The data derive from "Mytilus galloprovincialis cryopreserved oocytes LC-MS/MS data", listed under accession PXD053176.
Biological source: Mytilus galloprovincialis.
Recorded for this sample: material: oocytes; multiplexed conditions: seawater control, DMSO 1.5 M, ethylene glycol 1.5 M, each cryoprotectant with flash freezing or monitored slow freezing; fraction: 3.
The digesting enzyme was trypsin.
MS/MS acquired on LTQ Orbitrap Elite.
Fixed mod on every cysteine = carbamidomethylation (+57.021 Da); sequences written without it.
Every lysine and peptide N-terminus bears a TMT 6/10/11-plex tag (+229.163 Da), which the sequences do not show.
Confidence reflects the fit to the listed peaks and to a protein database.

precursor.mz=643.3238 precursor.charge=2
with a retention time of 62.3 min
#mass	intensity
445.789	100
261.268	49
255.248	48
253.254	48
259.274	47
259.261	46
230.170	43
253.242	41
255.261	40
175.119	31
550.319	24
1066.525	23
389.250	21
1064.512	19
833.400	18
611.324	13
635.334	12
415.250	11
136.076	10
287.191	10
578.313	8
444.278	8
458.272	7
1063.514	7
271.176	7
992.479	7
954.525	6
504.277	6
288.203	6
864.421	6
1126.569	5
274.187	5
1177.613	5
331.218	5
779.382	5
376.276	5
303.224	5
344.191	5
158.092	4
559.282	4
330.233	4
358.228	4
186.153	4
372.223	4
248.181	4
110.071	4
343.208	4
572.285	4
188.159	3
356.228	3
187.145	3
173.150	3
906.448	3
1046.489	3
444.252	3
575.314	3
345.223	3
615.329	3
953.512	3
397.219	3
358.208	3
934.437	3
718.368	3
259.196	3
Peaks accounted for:
* 230.17 = intact tag
* 175.12 = y1+
* 550.32 = a4+
* 389.25 = y3+
* 833.40 = b7-CH4SO+
* 611.32 = precursor-CH4SO++
* 635.33 = b5+
* 415.25 = b3+
* 136.08 = imm. Y
* 287.19 = b1+
* 578.31 = b4+
* 271.18 = y2-NH3+
* 504.28 = y4+
* 288.20 = y2+
* 864.42 = y8-CH4SO+
* 158.09 = y1-NH3+
* 330.23 = a2+
* 358.23 = b2+
* 372.22 = y3-NH3+
* 718.37 = b6-CH4SO+
* 259.20 = a1+
Ranked matches: {"GAGYGM[Oxidation]DTIR": "99%"}
Modifications: oxidation on M6 | Chemical formula: C51[13C]4H89N14[15N]O18S | Share of listed intensity explained: 29% | Backbone bonds with an ion: 9 of 9 | Observed mass: 1284.633 Da